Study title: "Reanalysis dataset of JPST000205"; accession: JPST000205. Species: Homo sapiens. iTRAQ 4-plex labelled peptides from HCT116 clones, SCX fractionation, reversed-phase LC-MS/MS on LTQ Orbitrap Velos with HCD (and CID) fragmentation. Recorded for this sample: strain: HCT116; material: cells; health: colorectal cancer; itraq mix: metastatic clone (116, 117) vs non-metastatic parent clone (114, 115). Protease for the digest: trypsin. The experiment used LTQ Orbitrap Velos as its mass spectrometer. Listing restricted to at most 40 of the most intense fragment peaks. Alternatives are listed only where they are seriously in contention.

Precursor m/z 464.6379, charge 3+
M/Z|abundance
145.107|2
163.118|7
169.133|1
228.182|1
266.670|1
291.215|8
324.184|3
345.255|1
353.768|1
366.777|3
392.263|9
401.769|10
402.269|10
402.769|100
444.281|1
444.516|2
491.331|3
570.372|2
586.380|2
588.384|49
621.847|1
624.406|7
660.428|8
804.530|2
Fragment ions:
291.215 y(1) +K[iTRAQ4plex]
392.263 y(2) +T
491.331 y(3) +V
588.384 y(4) +P
345.255 b(2)²⁺ +[iTRAQ4plex]-K[iTRAQ4plex]K[iTRAQ4plex]
804.530 b(3) +D
402.769 b(3)²⁺
570.372 y(4)-H2O
145.107 whole tag
Match: [iTRAQ4plex]-K[iTRAQ4plex]K[iTRAQ4plex]DPVTK[iTRAQ4plex] 99%
Formula: C52[13C]12H114N14[15N]4O15
Precursor error: -5.5 ppm
Cleavages seen: 5 of 6
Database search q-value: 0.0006
Source protein: Oxysterol-binding protein 1 (OSBP, P22059)
Residues: 775-781
Species: Homo sapiens
Precursor neutral mass: 1390.892 Da